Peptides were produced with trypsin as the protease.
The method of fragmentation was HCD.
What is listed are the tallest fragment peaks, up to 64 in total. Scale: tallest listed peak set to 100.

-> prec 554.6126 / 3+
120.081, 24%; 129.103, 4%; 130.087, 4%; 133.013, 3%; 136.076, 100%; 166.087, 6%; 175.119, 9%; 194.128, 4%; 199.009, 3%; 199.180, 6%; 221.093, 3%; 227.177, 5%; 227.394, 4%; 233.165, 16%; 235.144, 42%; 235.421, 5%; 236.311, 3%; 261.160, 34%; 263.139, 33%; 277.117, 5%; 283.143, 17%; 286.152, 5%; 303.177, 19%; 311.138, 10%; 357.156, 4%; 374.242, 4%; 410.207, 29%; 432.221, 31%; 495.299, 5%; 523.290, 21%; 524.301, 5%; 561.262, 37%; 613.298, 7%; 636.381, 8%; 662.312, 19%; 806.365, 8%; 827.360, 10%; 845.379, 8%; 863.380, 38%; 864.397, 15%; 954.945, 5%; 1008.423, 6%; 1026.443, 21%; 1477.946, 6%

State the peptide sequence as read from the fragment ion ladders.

For precursor m/z 554.6126 and charge 3+: neutral mass 1660.816 Da.

Series: y; read from: C-terminus; start: water plus a proton (19.018):
y1 175.119: +156.101 = R
y2 303.177: +128.058 = Q
y3 432.221: +129.044 = E
y4 561.262: +129.041 = E
y5 662.312: +101.050 = T
y7 806.365: +144.053 = a gap that may be G + S (this step gives no order)
y8 863.380: +57.015 = G
y9 1026.443: +163.063 = Y
Whole peptide (MH+) minus the last y ion: 635.38 = a gap of unknown composition

b ladder, read from the N-terminal end, beginning with a proton (1.007):
b2 263.139: +262.132 = a gap that may be V + Y (this step gives no order)
b3 410.207: +147.068 = F
b4 523.290: +113.083 = L/I
b5 636.381: +113.091 = L/I

What the steps support is [262.132]FLLYG[144.053]TEEQR; they leave the rest open. L is written for L/I.

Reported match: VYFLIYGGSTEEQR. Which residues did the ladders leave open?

VY weighs 262.132, for the gap of 262.132.
GS weighs 144.053, for the gap of 144.053.
Total: 1660.810 Da calculated, 1660.816 Da from the precursor.

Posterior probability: 99%
Peak assignments:
| m/z | ion |
|---|---|
| 175.119 | y1 |
| 303.177 | y2 |
| 432.221 | y3 |
| 561.262 | y4 |
| 662.312 | y5 |
| 806.365 | y7 |
| 863.380 | y8 |
| 1026.443 | y9 |
| 263.139 | b2 |
| 410.207 | b3 |
| 523.290 | b4 |
| 636.381 | b5 |
| 286.152 | y2-NH3 |
| 845.379 | y8-H2O |
| 1008.423 | y9-H2O |
| 235.144 | a2 |
| 495.299 | a4 |
| 199.180 | int(LI-CO) |
| 221.093 | int(YG) |
| 227.177 | int(LI) |
| 233.165 | int(FL-CO) |
| 261.160 | int(FL) |
| 283.143 | int(YF-CO) |
| 311.138 | int(YF) |
| 374.242 | int(FLI) |
| 120.081 | Imm-F |
| 136.076 | Imm-Y |